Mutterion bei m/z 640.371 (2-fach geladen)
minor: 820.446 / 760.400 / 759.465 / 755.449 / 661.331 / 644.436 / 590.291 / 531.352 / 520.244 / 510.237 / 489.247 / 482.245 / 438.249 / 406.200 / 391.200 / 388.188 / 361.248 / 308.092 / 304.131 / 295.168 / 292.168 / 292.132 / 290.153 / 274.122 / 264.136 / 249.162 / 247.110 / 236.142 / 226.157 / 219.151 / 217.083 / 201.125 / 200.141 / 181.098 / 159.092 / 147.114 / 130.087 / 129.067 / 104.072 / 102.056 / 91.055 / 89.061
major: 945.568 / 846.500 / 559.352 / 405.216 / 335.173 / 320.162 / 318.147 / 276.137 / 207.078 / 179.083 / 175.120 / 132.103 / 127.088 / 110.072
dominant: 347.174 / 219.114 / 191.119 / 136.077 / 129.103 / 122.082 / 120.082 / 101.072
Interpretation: YK[+43.0058]VSDLGLTLK (prob. 0.65); else [+43.0058]-YKVSDLGLTLK (prob. 0.20)
Too few site-determining ions to place the modification firmly.
Source protein: Voltage-dependent anion-selective channel, putative (IscW_ISCW000781, B7P5X8); Position in protein: 61-71
Explained peaks (first sequence):
ion	m/z
y1-18	129.10
y1-17	130.09
imm. Y	136.08
y1	147.11
b2-17	318.15
b2	335.17
y3	361.25
y5	531.35
y6	644.44
y7	759.47
y8	846.50
y9	945.57

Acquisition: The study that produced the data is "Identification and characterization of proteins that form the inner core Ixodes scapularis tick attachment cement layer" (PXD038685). The study's record names Ixodes scapularis and Oryctolagus cuniculus. Sample details: extract: urea protein extract, trypsin digest. Digestion enzyme: trypsin. The instrument in this experiment was Q Exactive HF.